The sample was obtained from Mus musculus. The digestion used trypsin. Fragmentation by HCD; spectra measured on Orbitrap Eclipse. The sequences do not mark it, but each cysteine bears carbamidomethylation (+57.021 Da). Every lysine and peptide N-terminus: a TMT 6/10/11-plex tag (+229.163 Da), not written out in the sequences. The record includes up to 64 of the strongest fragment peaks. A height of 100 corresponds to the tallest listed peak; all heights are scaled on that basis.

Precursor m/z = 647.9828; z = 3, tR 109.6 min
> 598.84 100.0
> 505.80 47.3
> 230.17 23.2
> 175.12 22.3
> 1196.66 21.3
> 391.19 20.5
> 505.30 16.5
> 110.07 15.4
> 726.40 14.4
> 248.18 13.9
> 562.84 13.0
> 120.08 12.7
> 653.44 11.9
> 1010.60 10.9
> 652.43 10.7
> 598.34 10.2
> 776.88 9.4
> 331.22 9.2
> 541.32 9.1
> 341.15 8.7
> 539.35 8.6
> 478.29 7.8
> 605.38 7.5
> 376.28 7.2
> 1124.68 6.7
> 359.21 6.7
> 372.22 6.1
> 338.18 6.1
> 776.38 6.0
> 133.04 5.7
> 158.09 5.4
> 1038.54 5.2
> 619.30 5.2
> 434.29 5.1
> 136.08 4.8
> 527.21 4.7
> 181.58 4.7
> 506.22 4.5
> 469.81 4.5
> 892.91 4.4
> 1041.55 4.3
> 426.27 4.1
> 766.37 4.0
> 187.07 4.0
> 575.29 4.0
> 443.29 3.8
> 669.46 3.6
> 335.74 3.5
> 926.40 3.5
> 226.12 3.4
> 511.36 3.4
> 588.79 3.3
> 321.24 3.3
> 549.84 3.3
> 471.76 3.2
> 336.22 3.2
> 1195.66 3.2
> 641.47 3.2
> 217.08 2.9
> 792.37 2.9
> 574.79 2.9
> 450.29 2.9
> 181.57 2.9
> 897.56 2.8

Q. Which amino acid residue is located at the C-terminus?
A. It is arginine (R).

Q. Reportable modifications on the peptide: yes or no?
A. No, none to report.

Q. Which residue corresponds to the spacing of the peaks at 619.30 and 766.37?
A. Between the peaks lies a gap of 147.07, matching phenylalanine (F), for which the residue mass is 147.07.

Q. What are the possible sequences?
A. ELRDLCCFLDSER
Match confidence: very high

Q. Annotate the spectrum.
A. 230.17 intact tag | 175.12 y1 | 391.19 y3 | 726.40 b4-NH3 | 120.08 immonium F | 776.88 b10++ 13C | 331.22 a1 | 359.21 b1 | 372.22 b4++ | 776.38 b10++ | 133.04 immonium C(cam) | 158.09 y1-NH3 | 619.30 y5 | 506.22 y4 | 766.37 y6 | 926.40 y7 | 588.79 b7++ | 792.37 y12++

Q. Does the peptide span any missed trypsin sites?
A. Cleavage did not occur after R3; the total is 1.

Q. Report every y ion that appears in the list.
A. y1, y3, y4, y5, y6, y7 and y12.